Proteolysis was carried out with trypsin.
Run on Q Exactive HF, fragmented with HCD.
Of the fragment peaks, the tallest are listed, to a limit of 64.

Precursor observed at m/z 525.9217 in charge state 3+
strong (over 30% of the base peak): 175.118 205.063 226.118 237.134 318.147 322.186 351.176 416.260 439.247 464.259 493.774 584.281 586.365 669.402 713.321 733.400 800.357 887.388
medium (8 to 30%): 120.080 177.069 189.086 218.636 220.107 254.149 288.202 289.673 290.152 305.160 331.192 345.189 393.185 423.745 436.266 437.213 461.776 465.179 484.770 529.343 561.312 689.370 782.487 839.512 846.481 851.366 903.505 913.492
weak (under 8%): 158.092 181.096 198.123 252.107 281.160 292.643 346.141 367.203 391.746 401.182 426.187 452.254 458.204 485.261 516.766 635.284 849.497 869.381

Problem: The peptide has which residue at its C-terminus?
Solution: Arginine, written R.

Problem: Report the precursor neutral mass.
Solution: 1574.743 Da, obtained as 3 × (m/z − 1.00728).

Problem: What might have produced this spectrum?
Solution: VHNIPQSSEFDFR, probability 0.99

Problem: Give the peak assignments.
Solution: 175.118 [y1 +R], 322.186 [y2 +F], 437.213 [y3 +D], 584.281 [y4 +F], 292.643 [y4(2+)], 713.321 [y5 +E], 800.357 [y6 +S], 887.388 [y7 +S], 237.134 [b2 +VH], 351.176 [b3 +N], 464.259 [b4 +I], 561.312 [b5 +P], 281.160 [b5(2+)], 689.370 [b6 +Q], 345.189 [b6(2+)], 158.092 [y1-17], 305.160 [y2-17], 869.381 [y7-18], 436.266 [a4], 198.123 [PQ-28 internal], 226.118 [PQ internal], 252.107 [HN internal], 120.080 [immonium F]